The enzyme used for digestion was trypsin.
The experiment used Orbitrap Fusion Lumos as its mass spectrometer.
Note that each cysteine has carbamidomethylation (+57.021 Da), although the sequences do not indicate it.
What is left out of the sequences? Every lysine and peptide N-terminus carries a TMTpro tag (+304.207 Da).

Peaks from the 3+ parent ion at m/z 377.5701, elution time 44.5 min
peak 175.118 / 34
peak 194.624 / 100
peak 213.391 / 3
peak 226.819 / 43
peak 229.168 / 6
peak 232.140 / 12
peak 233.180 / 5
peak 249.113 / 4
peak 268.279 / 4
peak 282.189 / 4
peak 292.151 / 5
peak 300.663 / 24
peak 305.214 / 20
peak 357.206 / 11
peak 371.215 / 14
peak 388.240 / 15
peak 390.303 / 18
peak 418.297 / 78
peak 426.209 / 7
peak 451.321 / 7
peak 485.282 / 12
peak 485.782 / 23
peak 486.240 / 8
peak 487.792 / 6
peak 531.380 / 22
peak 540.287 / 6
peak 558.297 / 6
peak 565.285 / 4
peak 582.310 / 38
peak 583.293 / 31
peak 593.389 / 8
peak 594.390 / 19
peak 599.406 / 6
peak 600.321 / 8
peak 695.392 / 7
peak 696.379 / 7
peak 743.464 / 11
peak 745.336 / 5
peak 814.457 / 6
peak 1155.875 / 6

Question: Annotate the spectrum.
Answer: 175.118 -> y(1) | 388.240 -> y(3) | 194.624 -> y(3)++ | 600.321 -> y(5) | 300.663 -> y(5)++ | 357.206 -> y(6)++ | 418.297 -> b(1) | 531.380 -> b(2) | 743.464 -> b(4) | 371.215 -> y(3)-NH3 | 486.240 -> y(4)-NH3 | 582.310 -> y(5)-H2O | 583.293 -> y(5)-NH3 | 292.151 -> y(5)-NH3++ | 695.392 -> y(6)-H2O | 696.379 -> y(6)-NH3 | 390.303 -> a(1) | 426.209 -> internal PDGR | 305.214 -> intact tag

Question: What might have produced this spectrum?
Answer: LLPDGRR (0.85); alternatively something unlisted (0.15)

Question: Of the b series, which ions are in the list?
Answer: b1, b2 and b4.

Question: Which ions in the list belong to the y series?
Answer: y1, y3, y5 and y6.

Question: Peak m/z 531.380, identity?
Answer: That peak, m/z 531.380, is b(2): the first 2 residues (LL), charge 1+.